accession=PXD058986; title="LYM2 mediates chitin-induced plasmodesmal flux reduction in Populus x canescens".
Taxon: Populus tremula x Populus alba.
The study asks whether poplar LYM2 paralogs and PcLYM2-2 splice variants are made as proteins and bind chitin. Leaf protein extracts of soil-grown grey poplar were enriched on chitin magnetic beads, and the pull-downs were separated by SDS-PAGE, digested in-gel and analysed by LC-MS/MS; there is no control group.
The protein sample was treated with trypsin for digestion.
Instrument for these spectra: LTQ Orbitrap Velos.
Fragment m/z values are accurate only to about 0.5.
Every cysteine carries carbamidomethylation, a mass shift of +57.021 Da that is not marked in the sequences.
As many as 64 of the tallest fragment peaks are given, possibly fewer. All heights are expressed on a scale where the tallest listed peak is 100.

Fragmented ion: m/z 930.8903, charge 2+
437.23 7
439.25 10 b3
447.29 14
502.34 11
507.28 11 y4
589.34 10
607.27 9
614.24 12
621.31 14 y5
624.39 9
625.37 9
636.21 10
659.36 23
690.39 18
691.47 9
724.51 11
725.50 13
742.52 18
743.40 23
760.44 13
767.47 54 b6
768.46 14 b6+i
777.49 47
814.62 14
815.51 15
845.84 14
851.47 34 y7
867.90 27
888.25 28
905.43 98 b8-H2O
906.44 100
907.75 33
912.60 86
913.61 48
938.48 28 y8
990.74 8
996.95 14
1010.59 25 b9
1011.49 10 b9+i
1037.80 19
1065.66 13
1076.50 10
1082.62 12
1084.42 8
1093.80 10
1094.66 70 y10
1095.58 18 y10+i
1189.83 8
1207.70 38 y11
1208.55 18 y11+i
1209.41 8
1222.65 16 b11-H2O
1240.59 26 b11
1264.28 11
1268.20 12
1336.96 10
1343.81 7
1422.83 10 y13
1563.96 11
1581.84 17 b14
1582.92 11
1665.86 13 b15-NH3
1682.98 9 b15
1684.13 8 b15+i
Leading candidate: DYCSQLGVSTENNLTC (99%)
Modifications: only the fixed ones
Formula: C74H117N21O31S2
Theoretical neutral mass: 1859.7666 Da
Backbone bonds with an ion: 9 of 15
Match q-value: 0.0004
Order not shown by the fragments: D1-C3, S4-Q5, G7-V8, T10-E11, N13-L14